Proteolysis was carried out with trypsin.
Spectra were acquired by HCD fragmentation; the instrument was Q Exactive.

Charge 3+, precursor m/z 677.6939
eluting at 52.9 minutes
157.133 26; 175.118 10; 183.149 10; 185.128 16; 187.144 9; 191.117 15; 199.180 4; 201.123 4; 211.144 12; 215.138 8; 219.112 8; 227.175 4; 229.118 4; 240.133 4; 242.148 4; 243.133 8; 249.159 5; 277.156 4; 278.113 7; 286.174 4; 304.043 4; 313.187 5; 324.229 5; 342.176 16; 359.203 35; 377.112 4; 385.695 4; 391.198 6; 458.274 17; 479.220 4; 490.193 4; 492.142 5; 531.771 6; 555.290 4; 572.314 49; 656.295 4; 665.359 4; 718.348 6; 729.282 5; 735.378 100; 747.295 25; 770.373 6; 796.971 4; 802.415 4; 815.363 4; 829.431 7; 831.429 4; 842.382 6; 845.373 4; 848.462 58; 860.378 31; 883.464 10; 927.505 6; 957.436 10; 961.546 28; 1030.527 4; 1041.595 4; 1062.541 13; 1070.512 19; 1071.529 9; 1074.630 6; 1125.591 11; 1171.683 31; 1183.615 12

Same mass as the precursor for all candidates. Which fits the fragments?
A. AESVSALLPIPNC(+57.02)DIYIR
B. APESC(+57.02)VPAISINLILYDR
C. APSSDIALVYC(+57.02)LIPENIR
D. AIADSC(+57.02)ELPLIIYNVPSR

D, AIADSC(+57.02)ELPLIIYNVPSR. Per candidate, the matched b and y ions number 1 for A, 1 for B, 1 for C and 14 for D.

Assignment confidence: confident, 99%
Peak identities: 735.378 y(6)+ | 848.462 y(7)+ | 572.314 y(5)+ | 359.203 y(3)+ | 1171.683 y(10)+ | 860.378 b(8)+ | 961.546 y(8)+ | 157.133 a(2)+ | 747.295 b(7)+ | 1070.512 b(10)+ | 458.274 y(4)+ | 185.128 b(2)+ | 342.176 y(3)-NH3+ | 211.144 LP internal | 183.149 LP-CO internal | 957.436 b(9)+ | 175.118 y(1)+ | 215.138 EL-CO internal | 243.133 EL internal | 278.113 YN internal | 718.348 y(6)-NH3+ | 391.198 IYN internal | 1074.630 y(9)+ | 729.282 b(7)-H2O+ | 324.229 LPL internal | 249.159 IY-CO internal | 492.142 DSC(+57.02)E internal | 199.180 LI-CO internal | 555.290 y(5)-NH3+ | 377.112 SC(+57.02)E internal | 831.429 y(7)-NH3+ | 490.193 SC(+57.02)EL internal | 277.156 IY internal | 227.175 LI internal